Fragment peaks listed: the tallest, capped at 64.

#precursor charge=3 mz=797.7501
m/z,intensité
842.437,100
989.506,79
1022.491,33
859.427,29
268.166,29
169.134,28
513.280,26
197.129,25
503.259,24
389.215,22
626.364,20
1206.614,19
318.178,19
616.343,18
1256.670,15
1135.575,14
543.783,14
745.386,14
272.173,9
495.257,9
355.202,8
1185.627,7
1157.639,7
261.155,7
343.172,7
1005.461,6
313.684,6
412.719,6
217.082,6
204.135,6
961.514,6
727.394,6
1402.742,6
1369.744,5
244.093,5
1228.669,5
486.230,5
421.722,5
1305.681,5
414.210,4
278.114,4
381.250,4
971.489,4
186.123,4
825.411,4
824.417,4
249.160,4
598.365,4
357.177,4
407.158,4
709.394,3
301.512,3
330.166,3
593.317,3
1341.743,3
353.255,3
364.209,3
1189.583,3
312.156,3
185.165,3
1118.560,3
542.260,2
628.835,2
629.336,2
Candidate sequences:
1. RADAVITDFPVALYNELNAGGGK [very strong, 99%]
Modified residues: none; Formula: C106H167N29O34; Theoretical neutral mass: 2390.2230 Da; Bonds covered: 19 of 22; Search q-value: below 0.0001; Protein: ABC transporter substrate-binding protein (OGH68_24620, A0ABY6IDS4); Species: Streptomyces peucetius; Order taken from the database: R1-D3, G22-K23
Matched peaks:
ion	m/z
internal PV-28	169.13
y2-18	186.12
internal PV	197.13
y2	204.14
internal TD	217.08
internal NE	244.09
y3	261.16
internal PVA	268.17
internal YN	278.11
internal ITD-18	312.16
b6^2+	313.68
y4	318.18
internal ITD	330.17
b3	343.17
b7-18^2+	355.20
internal NEL	357.18
b7^2+	364.21
internal PVAL	381.25
y5	389.22
internal YNE	407.16
b8-18^2+	412.72
b4	414.21
b8^2+	421.72
y6-17	486.23
b9^2+	495.26
y6	503.26
b5	513.28
b10^2+	543.78
b11^2+	593.32
a6	598.37
y7	616.34
b6	626.36
b12^2+	628.84
b12^2+ isotope	629.34
b7-18	709.39
y8	745.39
b8-17	825.41
b8	842.44
y9	859.43
a9	961.51
b9-18	971.49
b9	989.51
y10-17	1005.46
y10	1022.49
y11	1135.58
a11	1157.64
b11	1185.63
y12-17	1189.58
y12	1206.61
a12	1228.67
b12	1256.67
y13	1305.68
b13	1369.74
y14	1402.74

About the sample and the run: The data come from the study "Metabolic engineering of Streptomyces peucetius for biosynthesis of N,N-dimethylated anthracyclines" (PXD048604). Sampled organism(s): Streptomyces peucetius subsp. caesius. The digest was prepared with trypsin. Mass spectrometer: Q Exactive HF. Fragmentation method: HCD.